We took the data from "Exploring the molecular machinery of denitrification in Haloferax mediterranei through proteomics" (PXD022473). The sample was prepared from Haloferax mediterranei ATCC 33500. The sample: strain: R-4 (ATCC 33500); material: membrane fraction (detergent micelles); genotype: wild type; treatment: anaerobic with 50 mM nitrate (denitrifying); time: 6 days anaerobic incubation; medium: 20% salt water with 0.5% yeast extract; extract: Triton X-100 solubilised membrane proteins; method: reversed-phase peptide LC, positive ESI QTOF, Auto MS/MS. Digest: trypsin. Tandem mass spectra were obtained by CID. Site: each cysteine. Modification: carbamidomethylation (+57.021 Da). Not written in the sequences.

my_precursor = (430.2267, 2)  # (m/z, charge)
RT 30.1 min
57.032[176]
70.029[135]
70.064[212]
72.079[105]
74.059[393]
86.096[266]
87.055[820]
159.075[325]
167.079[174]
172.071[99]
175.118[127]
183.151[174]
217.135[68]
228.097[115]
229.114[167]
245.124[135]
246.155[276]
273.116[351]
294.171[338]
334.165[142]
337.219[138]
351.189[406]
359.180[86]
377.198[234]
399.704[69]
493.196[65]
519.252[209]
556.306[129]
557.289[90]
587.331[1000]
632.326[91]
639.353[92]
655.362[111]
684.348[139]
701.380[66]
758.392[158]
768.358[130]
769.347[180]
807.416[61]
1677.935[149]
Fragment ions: {"175.118": "y1", "246.155": "y2", "377.198": "y3", "587.331": "y5", "294.171": "y5^2", "701.380": "y6", "351.189": "y6^2", "758.392": "y7", "159.075": "b2", "273.116": "b3", "684.348": "y6-17", "74.059": "a1", "245.124": "a3", "172.071": "int GN", "70.064": "Imm-P", "86.096": "Imm-L/I", "87.055": "Imm-N"}
Proposed sequence: TGNPLMAR
Probability: 99%
PTMs: none; Theoretical neutral mass: 858.4382 Da; Matched intensity: 65%; Bond coverage: 6 of 7; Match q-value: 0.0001; Measured neutral mass: 858.439 Da; Residues whose order the peaks leave open: P4-L5